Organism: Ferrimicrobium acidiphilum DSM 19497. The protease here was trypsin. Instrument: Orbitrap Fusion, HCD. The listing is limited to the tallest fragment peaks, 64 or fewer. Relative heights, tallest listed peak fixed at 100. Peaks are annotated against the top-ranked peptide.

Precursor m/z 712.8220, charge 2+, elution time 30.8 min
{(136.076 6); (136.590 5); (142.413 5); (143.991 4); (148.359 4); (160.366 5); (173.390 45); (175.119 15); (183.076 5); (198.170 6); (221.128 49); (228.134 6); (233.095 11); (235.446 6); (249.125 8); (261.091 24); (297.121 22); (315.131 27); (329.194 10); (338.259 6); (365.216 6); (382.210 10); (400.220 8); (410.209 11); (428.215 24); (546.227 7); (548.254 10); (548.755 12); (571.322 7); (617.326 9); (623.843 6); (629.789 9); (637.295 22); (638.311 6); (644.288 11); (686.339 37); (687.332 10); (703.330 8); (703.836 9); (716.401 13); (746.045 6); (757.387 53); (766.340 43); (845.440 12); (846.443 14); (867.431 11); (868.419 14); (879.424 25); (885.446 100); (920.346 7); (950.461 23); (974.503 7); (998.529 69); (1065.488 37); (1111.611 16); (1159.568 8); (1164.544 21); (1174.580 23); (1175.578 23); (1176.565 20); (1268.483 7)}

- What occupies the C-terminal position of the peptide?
  Arginine (R).

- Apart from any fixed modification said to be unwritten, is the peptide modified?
  Negative.

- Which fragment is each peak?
  y1 (175.119); y5 (637.295); y6 (766.340); y7 (879.424); y8 (950.461); y9 (1065.488); b2 (261.091); b5 (546.227); a2 (233.095); imm(Y) (136.076)

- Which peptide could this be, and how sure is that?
  1. MEVDAIESPYDR: high

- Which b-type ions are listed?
  b2 and b5.

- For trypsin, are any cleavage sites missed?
  Zero missed sites.

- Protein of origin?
  Transcription termination/antitermination protein NusG (nusG, A0A0D8FWQ0), residues 67 to 78.

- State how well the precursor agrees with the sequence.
  Using the theoretical m/z of 712.8217, one obtains an error of +0.4 ppm.